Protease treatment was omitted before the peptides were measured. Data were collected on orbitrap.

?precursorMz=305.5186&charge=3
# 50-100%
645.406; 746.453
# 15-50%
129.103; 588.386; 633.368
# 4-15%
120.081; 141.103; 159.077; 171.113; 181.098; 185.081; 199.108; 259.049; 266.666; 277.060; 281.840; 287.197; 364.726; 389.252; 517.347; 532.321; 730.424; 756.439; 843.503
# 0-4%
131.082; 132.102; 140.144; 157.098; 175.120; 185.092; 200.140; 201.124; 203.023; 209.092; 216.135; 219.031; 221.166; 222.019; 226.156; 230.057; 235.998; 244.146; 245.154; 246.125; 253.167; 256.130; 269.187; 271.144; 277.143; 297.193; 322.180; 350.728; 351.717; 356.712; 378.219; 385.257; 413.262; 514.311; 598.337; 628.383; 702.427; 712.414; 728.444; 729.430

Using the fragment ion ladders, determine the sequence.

The precursor sits at m/z 305.5186 with charge 3+, so the neutral mass is 913.534 Da.

The y series is read from the C-terminus and starts from water plus a proton (19.018):
y1 132.102: +113.084 = L/I
y3 389.252: +257.150 = a gap that may be E + K, or R + T (this step gives no order)
y4 517.347: +128.095 = K
y5 588.386: +71.039 = A
y6 645.406: +57.020 = G
y7 746.453: +101.047 = T
y8 843.503: +97.050 = P
From the last y ion to the intact peptide (MH+): 71.04 = A

Sequence with mass gaps: APTGAK{257.150}L. Each L may be isoleucine.

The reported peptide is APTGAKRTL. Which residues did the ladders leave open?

257.150 Da is RT, whose residues add up to 257.149.
The whole peptide comes to 913.535 Da, against 913.534 measured.

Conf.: high, 99%
Interpreted peaks:
mz,ion
132.10,y1
389.25,y3
517.35,y4
588.39,y5
645.41,y6
746.45,y7
843.50,y8
281.84,y8+++
628.38,y6-NH3
728.44,y7-H2O
729.43,y7-NH3
364.73,y7-H2O++
141.10,a2
131.08,int TG-CO
159.08,int TG
171.11,int PT-CO
181.10,int PT-H2O
199.11,int PT
200.14,int AK
256.13,int PTG
413.26,int GAKR